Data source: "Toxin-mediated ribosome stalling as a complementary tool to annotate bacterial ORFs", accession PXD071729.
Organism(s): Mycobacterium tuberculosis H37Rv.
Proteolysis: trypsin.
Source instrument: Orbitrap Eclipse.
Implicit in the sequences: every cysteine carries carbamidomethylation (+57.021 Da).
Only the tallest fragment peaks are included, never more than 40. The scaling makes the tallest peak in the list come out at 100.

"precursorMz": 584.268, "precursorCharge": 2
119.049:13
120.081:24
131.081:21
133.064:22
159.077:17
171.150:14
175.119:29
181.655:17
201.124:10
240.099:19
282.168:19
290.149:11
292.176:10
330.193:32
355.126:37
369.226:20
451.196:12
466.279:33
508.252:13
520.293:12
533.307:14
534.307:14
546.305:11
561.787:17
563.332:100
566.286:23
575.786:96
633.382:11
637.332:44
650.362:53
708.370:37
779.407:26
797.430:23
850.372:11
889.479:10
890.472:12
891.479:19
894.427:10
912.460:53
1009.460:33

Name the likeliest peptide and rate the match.
#1 SADDAAAYVER - very high

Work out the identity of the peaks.
637.332 [y5], 708.370 [y6], 1009.460 [y9], 175.119 [y1], 779.407 [y7], 131.081 [a2], 159.077 [b2], 894.427 [y8]
Further peaks fit a co-eluting peptide: QQDFSPPPPR, charge 2, m/z 584.79; its peaks: 369.226 [y3], 466.279 [y4], 563.332 [y5], 650.362 [y6], 797.430 [y7], 912.460 [y8]